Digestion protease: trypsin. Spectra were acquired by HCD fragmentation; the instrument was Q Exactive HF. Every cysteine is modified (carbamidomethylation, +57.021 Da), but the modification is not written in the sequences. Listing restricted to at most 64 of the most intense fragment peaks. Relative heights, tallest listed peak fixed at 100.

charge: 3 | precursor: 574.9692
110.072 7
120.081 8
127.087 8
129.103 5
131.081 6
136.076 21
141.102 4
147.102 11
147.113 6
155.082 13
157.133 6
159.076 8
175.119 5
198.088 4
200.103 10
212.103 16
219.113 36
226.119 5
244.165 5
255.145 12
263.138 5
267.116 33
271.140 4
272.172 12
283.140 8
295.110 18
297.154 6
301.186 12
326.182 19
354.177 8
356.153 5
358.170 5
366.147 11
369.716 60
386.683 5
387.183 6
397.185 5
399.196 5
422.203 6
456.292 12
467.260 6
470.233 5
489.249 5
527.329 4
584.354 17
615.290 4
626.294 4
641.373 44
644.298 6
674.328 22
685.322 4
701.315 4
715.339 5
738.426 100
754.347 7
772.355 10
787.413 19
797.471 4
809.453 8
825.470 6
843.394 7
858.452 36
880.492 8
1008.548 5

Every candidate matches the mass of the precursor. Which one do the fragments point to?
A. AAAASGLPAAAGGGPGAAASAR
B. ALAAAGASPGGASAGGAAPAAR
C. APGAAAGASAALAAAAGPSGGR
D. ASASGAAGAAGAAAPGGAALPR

D.

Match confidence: high, 99%
Assignments: 127.09 [PG-CO internal]; 131.08 [a2]; 155.08 [PG internal]; 159.08 [b2]; 175.12 [y1]; 200.10 [GAA internal]; 212.10 [b3-H2O]; 226.12 [APG internal]; 255.15 [y2-NH3]; 271.14 [AAGA internal]; 272.17 [y2]; 283.14 [APGG internal]; 297.15 [AAPG internal]; 354.18 [PGGAA internal]; 356.15 [b5-H2O]; 369.72 [y8²⁺]; 456.29 [y4]; 467.26 [PGGAAL internal]; 527.33 [y5]; 584.35 [y6]; 626.29 [b9-H2O]; 641.37 [y7]; 644.30 [b9]; 715.34 [b10]; 738.43 [y8]; 754.35 [b11-H2O]; 772.36 [b11]; 809.45 [y9]; 843.39 [b12]; 880.49 [y10]; 1008.55 [y12]